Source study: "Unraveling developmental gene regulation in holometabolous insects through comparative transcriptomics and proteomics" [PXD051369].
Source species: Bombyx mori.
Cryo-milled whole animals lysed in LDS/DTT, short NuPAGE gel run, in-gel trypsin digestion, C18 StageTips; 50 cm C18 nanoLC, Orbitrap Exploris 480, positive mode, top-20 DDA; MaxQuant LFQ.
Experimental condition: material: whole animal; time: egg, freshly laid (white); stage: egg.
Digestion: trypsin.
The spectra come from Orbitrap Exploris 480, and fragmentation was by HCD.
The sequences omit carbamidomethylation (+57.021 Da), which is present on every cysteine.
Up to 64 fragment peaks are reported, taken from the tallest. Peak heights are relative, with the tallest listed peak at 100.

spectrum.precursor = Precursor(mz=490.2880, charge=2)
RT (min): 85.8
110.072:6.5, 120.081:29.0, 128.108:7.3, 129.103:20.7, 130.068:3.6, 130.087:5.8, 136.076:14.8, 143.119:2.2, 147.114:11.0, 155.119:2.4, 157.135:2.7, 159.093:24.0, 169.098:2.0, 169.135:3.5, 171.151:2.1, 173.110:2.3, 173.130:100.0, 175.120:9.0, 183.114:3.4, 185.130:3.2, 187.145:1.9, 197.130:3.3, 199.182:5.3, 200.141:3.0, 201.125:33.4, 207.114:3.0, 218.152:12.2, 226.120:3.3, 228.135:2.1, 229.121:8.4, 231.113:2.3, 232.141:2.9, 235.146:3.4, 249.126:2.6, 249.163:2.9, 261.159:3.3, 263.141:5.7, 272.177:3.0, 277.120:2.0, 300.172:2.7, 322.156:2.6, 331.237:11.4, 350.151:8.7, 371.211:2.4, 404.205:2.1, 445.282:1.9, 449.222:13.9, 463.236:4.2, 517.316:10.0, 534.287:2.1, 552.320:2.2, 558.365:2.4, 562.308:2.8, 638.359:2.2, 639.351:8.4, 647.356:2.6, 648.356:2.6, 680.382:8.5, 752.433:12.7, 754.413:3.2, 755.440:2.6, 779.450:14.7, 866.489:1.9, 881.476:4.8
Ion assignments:
| m/z | ion |
|---|---|
| 147.114 | y(1) |
| 218.152 | y(2) |
| 331.237 | y(3) |
| 517.316 | y(4) |
| 680.382 | y(5) |
| 779.450 | y(6) |
| 201.125 | b(2) |
| 129.103 | y(1)-H2O |
| 130.087 | y(1)-NH3 |
| 200.141 | y(2)-H2O |
| 183.114 | b(2)-H2O |
| 173.130 | a(2) |
| 157.135 | internal LA-CO |
| 185.130 | internal LA |
| 235.146 | internal VY-CO |
| 263.141 | internal VY |
| 272.177 | internal WL-CO |
| 300.172 | internal WL |
| 322.156 | internal YW-CO |
| 350.151 | internal YW |
| 371.211 | internal WLA |
| 449.222 | internal VYW |
| 463.236 | internal YWL |
| 562.308 | internal VYWL |
| 136.076 | Y immonium |
| 159.093 | W immonium |
Proposed peptide: TVVYWLAK
Conf.: 99%
Also possible: none
PTMs: none | Chemical formula: C49H74N10O11 | Monoisotopic mass: 978.5539 Da | Matched intensity: 67% | Bond coverage: 6 of 7 | Protein match: Bis(5'-nucleosyl)-tetraphosphatase [asymmetrical] (101741900, A0A8R2GAF3) | Residues: 85-92 | Organism: Bombyx mori | Residues the ladder does not order: T1-V2
Probably mixed in: VEISTYLR (2+), giving y(1) 175.120, b(2) 229.121, y(4) 552.320, y(5) 639.351, y(6) 752.433, y(7) 881.476